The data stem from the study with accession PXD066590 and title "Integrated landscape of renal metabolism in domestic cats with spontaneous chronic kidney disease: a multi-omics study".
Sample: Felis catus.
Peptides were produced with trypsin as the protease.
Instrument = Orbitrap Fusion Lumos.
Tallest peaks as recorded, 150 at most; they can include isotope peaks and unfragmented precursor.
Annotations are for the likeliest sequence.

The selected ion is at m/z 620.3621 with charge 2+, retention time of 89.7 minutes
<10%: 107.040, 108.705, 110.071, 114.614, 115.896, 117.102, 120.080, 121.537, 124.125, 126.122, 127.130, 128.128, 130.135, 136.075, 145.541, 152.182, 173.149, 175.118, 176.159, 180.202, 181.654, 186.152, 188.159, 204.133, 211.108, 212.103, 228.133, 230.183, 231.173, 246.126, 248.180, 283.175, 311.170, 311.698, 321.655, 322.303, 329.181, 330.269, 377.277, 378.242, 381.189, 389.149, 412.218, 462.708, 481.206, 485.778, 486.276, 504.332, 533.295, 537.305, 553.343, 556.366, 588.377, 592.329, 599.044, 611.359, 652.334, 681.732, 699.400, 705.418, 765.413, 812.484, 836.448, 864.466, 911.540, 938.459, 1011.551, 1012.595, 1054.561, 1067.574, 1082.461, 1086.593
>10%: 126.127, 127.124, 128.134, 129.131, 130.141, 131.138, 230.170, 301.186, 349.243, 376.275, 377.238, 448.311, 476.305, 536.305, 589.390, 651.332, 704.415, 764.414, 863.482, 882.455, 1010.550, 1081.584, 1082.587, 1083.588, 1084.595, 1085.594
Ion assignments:
376.275	y1
504.332	y3
764.414	y5
863.482	y6
377.238	b1
476.305	b2
349.243	a1
448.311	a2
611.359	precursor-H2O^2
389.149	int. MEAG
120.080	imm(F)
230.170	cleaved tag
126.122	reporter ion
126.127	reporter ion
127.124	reporter ion
127.130	reporter ion
128.128	reporter ion
128.134	reporter ion
129.131	reporter ion
130.135	reporter ion
130.141	reporter ion
131.138	reporter ion
231.173	cleaved tag isotope
377.277	y1 isotope
378.242	b1 isotope
765.413	y5 isotope
What it could be: {"[+229.1629]-FVMEAGK[+229.1629]": "75%", "something unlisted": "25%"}
Neutral mass: 1238.710 Da